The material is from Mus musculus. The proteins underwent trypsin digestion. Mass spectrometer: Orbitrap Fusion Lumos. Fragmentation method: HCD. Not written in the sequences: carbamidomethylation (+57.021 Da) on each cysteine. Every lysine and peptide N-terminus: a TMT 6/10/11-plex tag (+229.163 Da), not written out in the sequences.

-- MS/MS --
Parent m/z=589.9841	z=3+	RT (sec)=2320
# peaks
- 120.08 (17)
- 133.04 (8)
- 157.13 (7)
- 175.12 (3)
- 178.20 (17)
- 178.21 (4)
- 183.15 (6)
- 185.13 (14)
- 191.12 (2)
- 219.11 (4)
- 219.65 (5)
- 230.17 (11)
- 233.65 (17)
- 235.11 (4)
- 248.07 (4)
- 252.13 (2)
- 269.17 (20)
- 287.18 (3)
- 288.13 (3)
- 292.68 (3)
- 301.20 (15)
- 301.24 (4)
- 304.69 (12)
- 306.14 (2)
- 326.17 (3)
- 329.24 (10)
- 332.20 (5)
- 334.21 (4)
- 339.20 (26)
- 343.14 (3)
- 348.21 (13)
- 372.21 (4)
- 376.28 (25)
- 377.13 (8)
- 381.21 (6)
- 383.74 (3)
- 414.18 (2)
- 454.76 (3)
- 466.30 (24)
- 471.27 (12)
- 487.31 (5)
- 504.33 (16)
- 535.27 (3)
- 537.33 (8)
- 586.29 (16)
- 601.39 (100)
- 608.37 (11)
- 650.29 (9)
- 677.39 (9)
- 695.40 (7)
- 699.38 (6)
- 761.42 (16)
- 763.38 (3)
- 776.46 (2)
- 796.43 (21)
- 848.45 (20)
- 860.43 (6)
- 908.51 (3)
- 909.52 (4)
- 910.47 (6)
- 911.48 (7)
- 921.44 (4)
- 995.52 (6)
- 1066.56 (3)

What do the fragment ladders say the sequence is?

At charge 3+, a precursor m/z of 589.9841 gives a neutral mass of 1766.930 Da.

Take water plus a proton (19.018) as the start and read the y series from the C-terminus:
y1 175.12: +156.10 = R
y? 535.27: +360.15 = residues left unassigned
y? 650.29: +115.02 = D
y? 763.38: +113.09 = L/I
y? 860.43: +97.05 = P
Between the last y ion and the whole peptide (MH+): 907.51 = residues left unassigned

We read the b series from the N-terminus, starting from a proton (1.007):
b1 329.24: +328.23 = V with the terminal +229.16
b2 466.30: +137.06 = H
b3 537.33: +71.03 = A
b4 608.37: +71.04 = A
b5 695.40: +87.03 = S
b7 908.51: +213.11 = maybe G + R, or N + V; order not shown

These steps get as far as VHAAS[213.11]PLD[360.15]R, leaving the gaps open. Each L may be isoleucine.

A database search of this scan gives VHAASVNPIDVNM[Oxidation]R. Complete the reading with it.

213.11: VN, 213.111 by calculation
360.15: VNM[Oxidation], 360.147 by calculation
Calculated mass 1766.930 Da; observed 1766.930 Da.

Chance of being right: 0.99
Annotated peaks: {"175.12": "y1", "230.17": "tag ion", "233.65": "b2(2+)", "269.17": "b3(2+)", "301.24": "a1", "304.69": "b4(2+)", "326.17": "int PID", "329.24": "b1", "339.20": "b5-H2O(2+)", "348.21": "b5(2+)", "454.76": "b7(2+)", "466.30": "b2", "471.27": "y4-CH4SO", "535.27": "y4", "537.33": "b3", "586.29": "y5-CH4SO", "608.37": "b4", "650.29": "y5", "677.39": "b5-H2O", "695.40": "b5", "699.38": "y6-CH4SO", "763.38": "y6", "776.46": "b6-H2O", "796.43": "y7-CH4SO", "860.43": "y7", "908.51": "b7", "910.47": "y8-CH4SO", "911.48": "y8-CH4SO iso1"}